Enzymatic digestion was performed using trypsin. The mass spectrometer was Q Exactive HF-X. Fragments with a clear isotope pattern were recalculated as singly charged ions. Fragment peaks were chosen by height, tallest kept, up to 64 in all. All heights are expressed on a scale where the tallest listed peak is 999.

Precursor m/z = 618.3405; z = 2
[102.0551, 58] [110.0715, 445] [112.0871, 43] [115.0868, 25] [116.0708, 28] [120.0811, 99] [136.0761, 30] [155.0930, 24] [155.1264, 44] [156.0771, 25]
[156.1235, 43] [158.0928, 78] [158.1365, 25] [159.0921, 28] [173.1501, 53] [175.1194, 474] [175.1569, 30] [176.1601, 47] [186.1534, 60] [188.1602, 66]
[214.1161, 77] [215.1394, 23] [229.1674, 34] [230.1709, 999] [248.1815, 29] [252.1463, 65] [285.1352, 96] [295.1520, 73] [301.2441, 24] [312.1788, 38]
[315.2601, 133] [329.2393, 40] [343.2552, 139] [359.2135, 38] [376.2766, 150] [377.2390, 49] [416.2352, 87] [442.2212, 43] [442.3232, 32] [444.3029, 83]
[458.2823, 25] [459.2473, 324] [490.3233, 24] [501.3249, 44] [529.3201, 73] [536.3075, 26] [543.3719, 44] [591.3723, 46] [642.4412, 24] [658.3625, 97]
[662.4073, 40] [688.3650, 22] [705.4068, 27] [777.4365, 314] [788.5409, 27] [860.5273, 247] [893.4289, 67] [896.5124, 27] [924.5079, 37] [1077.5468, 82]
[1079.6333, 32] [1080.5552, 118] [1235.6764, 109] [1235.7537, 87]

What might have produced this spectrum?
(tmt)-ITFADFHR
Posterior probability: 99%
Not ruled out: none

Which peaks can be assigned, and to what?
175.1194 (y_1); 312.1788 (y_2); 459.2473 (y_3); 893.4289 (y_7); 343.2552 (b_1); 444.3029 (b_2); 591.3723 (b_3); 662.4073 (b_4); 777.4365 (b_5); 924.5079 (b_6); 158.0928 (y_1-NH3); 295.1520 (y_2-NH3); 442.2212 (y_3-NH3); 315.2601 (a_1); 896.5124 (a_6); 1235.6764 (precursor); 285.1352 (int(FH)); 110.0715 (imm. H); 112.0871 (imm. R-NH3); 120.0811 (imm. F); 230.1709 (intact tag)

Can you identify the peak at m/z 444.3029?
Peak m/z 444.3029 -> b_2: the first 2 residues (IT), charge 1+.

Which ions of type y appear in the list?
y1, y2, y3 and y7.

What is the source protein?
Lysophosphatidylcholine acyltransferase 1 (LPCAT1, Q8NF37), residues 471 to 478.